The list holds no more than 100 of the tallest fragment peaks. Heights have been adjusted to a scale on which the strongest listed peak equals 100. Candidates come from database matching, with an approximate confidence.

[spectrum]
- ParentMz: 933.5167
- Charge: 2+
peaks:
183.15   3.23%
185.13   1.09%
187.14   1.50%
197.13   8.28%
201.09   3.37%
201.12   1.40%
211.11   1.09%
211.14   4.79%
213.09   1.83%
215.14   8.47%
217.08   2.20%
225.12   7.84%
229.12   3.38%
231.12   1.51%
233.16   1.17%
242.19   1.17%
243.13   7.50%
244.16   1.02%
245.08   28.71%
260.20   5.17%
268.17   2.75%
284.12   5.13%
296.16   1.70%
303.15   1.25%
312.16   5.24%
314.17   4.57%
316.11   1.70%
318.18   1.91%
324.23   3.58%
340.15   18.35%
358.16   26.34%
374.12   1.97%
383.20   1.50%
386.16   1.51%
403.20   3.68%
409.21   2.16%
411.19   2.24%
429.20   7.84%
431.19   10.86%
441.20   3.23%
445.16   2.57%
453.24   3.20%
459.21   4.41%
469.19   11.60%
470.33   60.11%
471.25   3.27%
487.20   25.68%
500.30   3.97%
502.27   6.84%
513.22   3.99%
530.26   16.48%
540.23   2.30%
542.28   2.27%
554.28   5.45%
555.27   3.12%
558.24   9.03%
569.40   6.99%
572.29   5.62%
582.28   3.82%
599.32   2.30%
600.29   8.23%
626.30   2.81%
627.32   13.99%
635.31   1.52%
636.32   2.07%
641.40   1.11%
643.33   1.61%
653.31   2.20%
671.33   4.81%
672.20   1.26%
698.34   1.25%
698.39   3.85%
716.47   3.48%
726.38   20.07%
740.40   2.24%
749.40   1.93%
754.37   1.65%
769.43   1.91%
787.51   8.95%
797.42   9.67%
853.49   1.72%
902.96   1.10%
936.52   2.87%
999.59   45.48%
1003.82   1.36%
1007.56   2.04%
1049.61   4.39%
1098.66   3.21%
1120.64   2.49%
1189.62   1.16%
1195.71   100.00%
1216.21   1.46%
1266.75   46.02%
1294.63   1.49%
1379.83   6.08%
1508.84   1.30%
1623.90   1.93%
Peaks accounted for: y2 +IK = 260.20; y4 +PI = 470.33; y5 +V = 569.40; y6 +F = 716.47; y7 +A = 787.51; y9 +PD = 999.59; y9²⁺ = 500.30; y10 +V = 1098.66; y11 +P = 1195.71; y12 +A = 1266.75; y13 +I = 1379.83; y15 +DE = 1623.90; b2 +EL = 243.13; b3 +D = 358.16; b4 +E = 487.20; b5 +I = 600.29; b6 +A = 671.33; y2-H2O = 242.19; b2-H2O = 225.12; b3-H2O = 340.15; b4-H2O = 469.19; b5-H2O = 582.28; b6-H2O = 653.31; a2 = 215.14; a4 = 459.21; a5 = 572.29; a6 = 643.33; int(PI-CO) = 183.15; int(IA) = 185.13; int(PV) = 197.13; int(LD-CO) = 201.12; int(PI) = 211.14; int(PD) = 213.09; int(DE-CO) = 217.08; int(LD) = 229.12; int(DE) = 245.08; int(APV) = 268.17; int(PDA) = 284.12; int(EIA-H2O) = 296.16; int(VPD) = 312.16; int(EIA) = 314.17; int(AFV) = 318.18; int(PII) = 324.23; int(VPDA) = 383.20; int(PVPD) = 409.21; int(DEIA) = 429.20; int(PDAF) = 431.19; int(LDEI) = 471.25; int(PDAFV) = 530.26; int(PVPDAF) = 627.32
Assignment: ELDEIAPVPDAFVPIIK (very high)
Mods: none
Molecular formula: C88H140N18O26
Calculated monoisotopic mass: 1865.0186 Da
Cleavages seen: 12 of 16
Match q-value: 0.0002
Protein match: Poly(A) polymerase (PAP1, P29468)
Observed mass: 1865.019 Da
Residues the ladder does not order: E1-L2, P9-D10, P14-I15, I16-K17

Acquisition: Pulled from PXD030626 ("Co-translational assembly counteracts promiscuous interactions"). The biological source of the sample is Saccharomyces cerevisiae. The proteins underwent trypsin digestion. Instrument used: Orbitrap Fusion Lumos. The peak lists were processed by MaxQuant, which moves fragments of known charge to their 1+ m/z.